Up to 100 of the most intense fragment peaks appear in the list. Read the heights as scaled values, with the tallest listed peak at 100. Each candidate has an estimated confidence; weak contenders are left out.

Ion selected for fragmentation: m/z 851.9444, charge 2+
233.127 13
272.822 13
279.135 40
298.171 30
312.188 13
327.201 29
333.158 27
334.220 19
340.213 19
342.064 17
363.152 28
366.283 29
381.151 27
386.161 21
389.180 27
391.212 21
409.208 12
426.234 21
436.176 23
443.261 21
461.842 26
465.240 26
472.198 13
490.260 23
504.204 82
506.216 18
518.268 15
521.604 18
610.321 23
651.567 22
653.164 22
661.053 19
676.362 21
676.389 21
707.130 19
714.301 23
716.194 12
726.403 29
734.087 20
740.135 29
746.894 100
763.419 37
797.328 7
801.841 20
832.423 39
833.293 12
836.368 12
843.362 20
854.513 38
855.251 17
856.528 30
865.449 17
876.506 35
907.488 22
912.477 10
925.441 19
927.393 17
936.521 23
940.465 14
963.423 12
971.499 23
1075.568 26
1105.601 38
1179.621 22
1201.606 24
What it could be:
  (pyro)-QVPYQDILSILDSTK: 90%
Chemical formula: C77H123N17O26
Mass error: -4.9 ppm
Matched intensity: 15%
Cleavages seen: 5 of 14
Observed mass: 1701.874 Da
Stretches of unproven order: Q1-V2, P3-D6, I10-K15
Interpreted peaks: y13++ (746.894) | y7 (763.419) | y8 (876.506) | b6 (714.301) | y6 (676.389) | b8 (940.465) | a8 (912.477)

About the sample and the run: Sample origin: Arabidopsis thaliana. The sample: extract: IgG bead affinity purification, in-gel tryptic digest. The peptides result from digestion with trypsin. Mass spectrometer: maXis.